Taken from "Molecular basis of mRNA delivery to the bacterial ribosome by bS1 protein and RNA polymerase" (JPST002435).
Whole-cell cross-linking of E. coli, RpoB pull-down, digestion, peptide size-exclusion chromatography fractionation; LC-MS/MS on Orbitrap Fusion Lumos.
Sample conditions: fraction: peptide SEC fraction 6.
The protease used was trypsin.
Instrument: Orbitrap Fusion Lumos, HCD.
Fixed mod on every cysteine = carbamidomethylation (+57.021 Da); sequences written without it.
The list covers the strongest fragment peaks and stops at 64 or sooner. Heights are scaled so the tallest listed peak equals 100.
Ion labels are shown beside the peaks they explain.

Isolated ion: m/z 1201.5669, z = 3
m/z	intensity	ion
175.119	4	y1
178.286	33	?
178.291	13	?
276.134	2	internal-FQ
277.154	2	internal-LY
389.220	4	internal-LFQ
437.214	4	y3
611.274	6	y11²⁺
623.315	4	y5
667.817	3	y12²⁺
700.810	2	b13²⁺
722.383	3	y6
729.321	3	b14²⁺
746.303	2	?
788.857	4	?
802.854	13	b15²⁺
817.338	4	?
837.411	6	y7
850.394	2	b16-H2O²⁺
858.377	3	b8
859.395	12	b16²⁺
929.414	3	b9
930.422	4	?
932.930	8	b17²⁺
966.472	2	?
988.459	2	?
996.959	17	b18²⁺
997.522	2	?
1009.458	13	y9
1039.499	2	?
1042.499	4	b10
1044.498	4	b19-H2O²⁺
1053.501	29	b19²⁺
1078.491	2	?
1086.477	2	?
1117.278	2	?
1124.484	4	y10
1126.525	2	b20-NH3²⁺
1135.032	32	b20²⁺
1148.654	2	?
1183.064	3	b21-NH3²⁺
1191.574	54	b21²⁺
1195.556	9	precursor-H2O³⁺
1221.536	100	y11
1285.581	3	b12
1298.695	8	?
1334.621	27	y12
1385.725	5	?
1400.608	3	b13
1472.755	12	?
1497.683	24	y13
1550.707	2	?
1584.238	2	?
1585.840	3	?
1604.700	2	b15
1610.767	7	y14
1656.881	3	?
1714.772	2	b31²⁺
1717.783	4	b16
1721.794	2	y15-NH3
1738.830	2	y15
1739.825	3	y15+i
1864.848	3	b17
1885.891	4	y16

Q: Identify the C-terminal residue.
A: R = arginine.

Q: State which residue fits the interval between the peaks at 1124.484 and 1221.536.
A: For a gap of 97.052, the match is proline (P), with residue mass 97.053.

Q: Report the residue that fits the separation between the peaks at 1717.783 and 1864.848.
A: Measured gap 147.065 versus residue mass 147.068: a match to phenylalanine (F).

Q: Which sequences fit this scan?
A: KMHSATSDALQDDGFLFQLYLPDGDDVSVFDR 0.99

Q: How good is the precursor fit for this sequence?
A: Taking 1201.5630 as the calculated m/z, the error equals +3.3 ppm.